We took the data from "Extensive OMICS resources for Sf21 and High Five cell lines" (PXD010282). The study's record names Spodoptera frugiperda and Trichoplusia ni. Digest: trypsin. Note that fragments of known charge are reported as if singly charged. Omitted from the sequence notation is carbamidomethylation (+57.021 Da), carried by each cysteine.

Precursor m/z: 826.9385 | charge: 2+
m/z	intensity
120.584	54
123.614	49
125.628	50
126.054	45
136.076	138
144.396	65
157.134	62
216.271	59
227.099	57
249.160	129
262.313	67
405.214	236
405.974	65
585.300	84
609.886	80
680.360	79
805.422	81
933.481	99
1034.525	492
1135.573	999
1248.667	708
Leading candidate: LYQLTTQLEEMKR
Certainty: 0.90
Modified residues: none
Formula: C72H121N19O23S
Theoretical neutral mass: 1651.8603 Da
Precursor error: +1.3 ppm
Matched intensity: 80%
Cleavages seen: 5 of 12
Precursor neutral mass: 1651.862 Da
Residues whose order the peaks leave open: L1-Q3, L8-R13
Fragment annotation:
1135.573 y9
1248.667 y10
1034.525 y8
405.214 b3
136.076 Y immonium
249.160 a2
933.481 y7
805.422 y6
680.360 y11-NH3++